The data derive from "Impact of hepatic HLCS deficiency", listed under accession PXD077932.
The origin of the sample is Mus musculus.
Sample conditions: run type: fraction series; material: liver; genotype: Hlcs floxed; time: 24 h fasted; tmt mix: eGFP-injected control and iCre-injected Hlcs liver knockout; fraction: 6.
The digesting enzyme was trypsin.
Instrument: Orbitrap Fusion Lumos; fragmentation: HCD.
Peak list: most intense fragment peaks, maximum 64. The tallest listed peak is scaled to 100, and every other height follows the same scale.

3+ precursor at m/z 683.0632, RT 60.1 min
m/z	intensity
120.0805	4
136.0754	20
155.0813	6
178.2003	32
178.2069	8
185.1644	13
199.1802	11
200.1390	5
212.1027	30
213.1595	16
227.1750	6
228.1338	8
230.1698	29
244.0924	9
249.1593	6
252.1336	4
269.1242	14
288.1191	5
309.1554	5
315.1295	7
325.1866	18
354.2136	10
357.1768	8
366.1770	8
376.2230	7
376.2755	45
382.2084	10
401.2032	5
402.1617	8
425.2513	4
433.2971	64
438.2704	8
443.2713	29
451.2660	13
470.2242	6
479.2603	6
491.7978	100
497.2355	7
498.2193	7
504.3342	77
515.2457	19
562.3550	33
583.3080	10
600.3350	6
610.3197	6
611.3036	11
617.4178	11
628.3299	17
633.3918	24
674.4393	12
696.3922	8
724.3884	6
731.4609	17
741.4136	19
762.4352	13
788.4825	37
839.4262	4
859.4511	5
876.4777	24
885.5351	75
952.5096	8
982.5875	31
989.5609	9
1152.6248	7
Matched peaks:
- 376.2755: y1
- 433.2971: y2
- 504.3342: y3
- 617.4178: y4
- 674.4393: y5
- 731.4609: y6
- 788.4825: y7
- 885.5351: y8
- 443.2713: y8 2+
- 982.5875: y9
- 491.7978: y9 2+
- 227.1750: b2
- 628.3299: b6
- 741.4136: b7
- 952.5096: b9
- 610.3197: b6-H2O
- 611.3036: b6-NH3
- 724.3884: b7-NH3
- 199.1802: a2
- 600.3350: a6
- 155.0813: int. PG
- 200.1390: int. NI-CO
- 212.1027: int. PN
- 228.1338: int. NI
- 244.0924: int. EN
- 252.1336: int. PPG
- 269.1242: int. PGGG
- 288.1191: int. SAE
- 309.1554: int. PPGG
- 315.1295: int. AEN
- 325.1866: int. NIP
- 357.1768: int. ENI
- 366.1770: int. PPGGG
- 382.2084: int. PGGGL
- 401.2032: int. LSAE
- 402.1617: int. SAEN
- 438.2704: int. IPNL
- 479.2603: int. PPGGGL
- 230.1698: whole tag
Match: ILSAENIPNLPPGGGLAGK(tmt) (confidence 99%)
Modified residues: a TMT 6/10/11-plex tag on K19
Chemical formula: C89[13C]4H156N23[15N]O27
Monoisotopic mass: 2046.1676 Da
Mass error: +0.1 ppm
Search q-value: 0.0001
Taxon: Mus musculus